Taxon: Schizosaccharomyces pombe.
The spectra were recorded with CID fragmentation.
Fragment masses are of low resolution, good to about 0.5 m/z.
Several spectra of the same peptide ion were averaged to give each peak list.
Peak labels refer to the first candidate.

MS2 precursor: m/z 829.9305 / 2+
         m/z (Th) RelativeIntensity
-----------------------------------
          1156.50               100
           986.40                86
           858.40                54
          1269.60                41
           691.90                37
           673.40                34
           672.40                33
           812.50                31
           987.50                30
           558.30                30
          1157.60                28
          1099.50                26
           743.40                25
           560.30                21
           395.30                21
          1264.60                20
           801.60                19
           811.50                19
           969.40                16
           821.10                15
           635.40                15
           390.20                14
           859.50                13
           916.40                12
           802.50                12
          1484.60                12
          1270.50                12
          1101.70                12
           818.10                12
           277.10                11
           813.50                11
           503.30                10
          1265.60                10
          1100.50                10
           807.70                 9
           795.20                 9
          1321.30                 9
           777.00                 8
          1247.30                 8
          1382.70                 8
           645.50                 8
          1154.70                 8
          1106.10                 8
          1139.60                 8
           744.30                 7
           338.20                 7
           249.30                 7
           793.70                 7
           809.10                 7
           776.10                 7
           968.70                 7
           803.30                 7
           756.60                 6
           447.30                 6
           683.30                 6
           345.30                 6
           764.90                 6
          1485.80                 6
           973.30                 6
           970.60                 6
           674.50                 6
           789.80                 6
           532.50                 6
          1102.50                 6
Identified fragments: 277.10 -> b2 | 338.20 -> y2 | 390.20 -> b3 | 395.30 -> y3 | 503.30 -> b4 | 558.30 -> y4 | 560.30 -> b5 | 635.40 -> y11++ | 645.50 -> a6 | 672.40 -> y5 | 673.40 -> b6 | 674.50 -> b6 isotope | 691.90 -> y12++ | 743.40 -> y6 | 744.30 -> y6 isotope | 801.60 -> b7 | 802.50 -> b7 isotope | 821.10 -> precursor-H2O++ | 858.40 -> y7 | 859.50 -> y7 isotope | 916.40 -> b8 | 969.40 -> y8-NH3 | 986.40 -> y8 | 1099.50 -> y9 | 1100.50 -> y9 isotope | 1101.70 -> b10 | 1102.50 -> b10 isotope | 1139.60 -> y10-NH3 | 1156.50 -> y10 | 1157.60 -> y10 isotope | 1264.60 -> b11 | 1265.60 -> b11 isotope | 1269.60 -> y11 | 1270.50 -> y11 isotope | 1382.70 -> y12 | 1484.60 -> b13
Proposed peptide: YIILGIQDANYGYR
Estimated probability: 0.99
Modifications: none | Molecular formula: C77H115N19O22 | Monoisotopic mass: 1657.8464 Da | Share of listed intensity explained: 75% | Bonds covered: 12 of 13 | From protein: Nucleoporin pom152 (pom152, O94385) | Residues: 606-619 | Taxon: Schizosaccharomyces pombe | Order not shown by the fragments: Y1-I2